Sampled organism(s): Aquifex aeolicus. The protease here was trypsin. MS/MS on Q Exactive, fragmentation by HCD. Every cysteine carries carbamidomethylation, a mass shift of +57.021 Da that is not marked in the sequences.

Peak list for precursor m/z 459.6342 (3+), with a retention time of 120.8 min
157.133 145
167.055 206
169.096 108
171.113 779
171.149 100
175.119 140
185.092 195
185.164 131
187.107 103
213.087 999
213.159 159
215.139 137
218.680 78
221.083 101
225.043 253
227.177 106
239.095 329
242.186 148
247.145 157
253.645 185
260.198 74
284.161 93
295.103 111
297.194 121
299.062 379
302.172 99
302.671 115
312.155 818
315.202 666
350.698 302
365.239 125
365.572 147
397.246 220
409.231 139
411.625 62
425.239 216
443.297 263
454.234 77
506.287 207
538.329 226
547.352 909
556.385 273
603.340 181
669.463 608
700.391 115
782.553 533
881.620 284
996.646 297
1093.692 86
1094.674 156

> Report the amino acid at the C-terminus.
Lysine, K.

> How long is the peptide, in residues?
Its length is 13 residues.

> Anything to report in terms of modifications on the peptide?
No, none.

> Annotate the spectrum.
[(315.20, "y(3) +PAK"), (443.30, "y(4) +K"), (556.39, "y(5) +L"), (669.46, "y(6) +L"), (782.55, "y(7) +I"), (881.62, "y(8) +V"), (996.65, "y(9) +D"), (1093.69, "y(10) +P"), (547.35, "y(10)^2+"), (365.24, "y(10)^3+"), (171.11, "b(2) +VA"), (297.19, "y(3)-H2O"), (312.16, "internal PDV"), (425.24, "internal IPDV"), (365.57, "y(10)^3+ isotope")]

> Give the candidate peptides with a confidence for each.
VAIPDVILLKPAK
Reliability: secure